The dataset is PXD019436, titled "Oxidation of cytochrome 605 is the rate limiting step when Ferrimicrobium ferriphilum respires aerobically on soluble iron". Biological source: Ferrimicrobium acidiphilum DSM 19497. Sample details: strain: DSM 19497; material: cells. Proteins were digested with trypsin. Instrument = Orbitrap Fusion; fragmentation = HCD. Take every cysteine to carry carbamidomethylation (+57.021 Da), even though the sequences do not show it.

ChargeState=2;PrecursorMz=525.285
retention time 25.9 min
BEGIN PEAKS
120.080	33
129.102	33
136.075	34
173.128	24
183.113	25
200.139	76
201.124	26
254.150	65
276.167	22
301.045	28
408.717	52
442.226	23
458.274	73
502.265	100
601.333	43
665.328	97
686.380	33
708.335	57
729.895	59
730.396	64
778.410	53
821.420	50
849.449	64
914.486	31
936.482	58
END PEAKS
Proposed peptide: LSALYPETR
Probability correct: 99%
Runners-up: -
Modified residues: none
Calculated mass: 1048.5553 Da
Source protein: GDP-mannose-dependent alpha-(1-6)-phosphatidylinositol monomannoside mannosyltransferase (pimB2, A0A0D8FTE8)
Residues: 27-35
Interpreted peaks:
y2 276.167
y4 502.265
y5 665.328
y6 778.410
y7 849.449
y8 936.482
b2 201.124
b2-H2O 183.113
b3-H2O 254.150
a2 173.128
imm Y 136.075